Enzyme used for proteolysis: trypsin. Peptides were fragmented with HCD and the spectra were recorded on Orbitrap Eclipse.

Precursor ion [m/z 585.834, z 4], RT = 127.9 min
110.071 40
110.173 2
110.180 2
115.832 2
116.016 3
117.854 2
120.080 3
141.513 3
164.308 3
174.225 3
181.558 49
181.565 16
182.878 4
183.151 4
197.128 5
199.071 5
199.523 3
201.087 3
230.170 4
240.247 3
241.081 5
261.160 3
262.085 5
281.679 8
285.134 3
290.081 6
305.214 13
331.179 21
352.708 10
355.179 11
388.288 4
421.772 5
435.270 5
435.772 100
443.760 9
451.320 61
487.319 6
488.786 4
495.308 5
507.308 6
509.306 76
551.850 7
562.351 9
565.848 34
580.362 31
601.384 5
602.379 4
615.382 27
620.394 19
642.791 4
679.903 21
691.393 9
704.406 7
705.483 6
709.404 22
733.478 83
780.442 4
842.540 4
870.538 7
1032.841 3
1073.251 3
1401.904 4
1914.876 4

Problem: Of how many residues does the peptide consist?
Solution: Peptide length = 14 residues.

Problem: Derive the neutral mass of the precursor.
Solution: 2339.307 Da, from (m/z − 1.00728) × 4.

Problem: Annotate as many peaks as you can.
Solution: 451.320 y1; 580.362 y2; 709.404 y3; 507.308 b2; 620.394 b3; 733.478 b4; 870.538 b5; 435.772 b5^2; 509.306 b6^2; 565.848 b7^2; 615.382 b8^2; 679.903 b9^2; 562.351 y2-18; 281.679 y2-18^2; 691.393 y3-18; 602.379 b3-18; 705.483 a4; 842.540 a5; 261.160 int. FL; 262.085 int. C[Carbamidomethyl]E-28; 285.134 int. HF; 290.081 int. C[Carbamidomethyl]E; 110.071 immonium H; 120.080 immonium F; 305.214 cleaved tag

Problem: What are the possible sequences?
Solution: {"[TMTpro]-TTLLHFLVEIC[Carbamidomethyl]EEK[TMTpro]": "firm, 99%"}

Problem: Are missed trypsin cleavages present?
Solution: No site was missed.

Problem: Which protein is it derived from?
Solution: Protein diaphanous homolog 3 (DIAPH3, Q9NSV4), residues 880 to 893.

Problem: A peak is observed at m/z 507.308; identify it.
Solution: m/z 507.308: b2, the first 2 residues (TT), charge 1+.

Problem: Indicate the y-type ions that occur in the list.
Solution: y1, y2 and y3.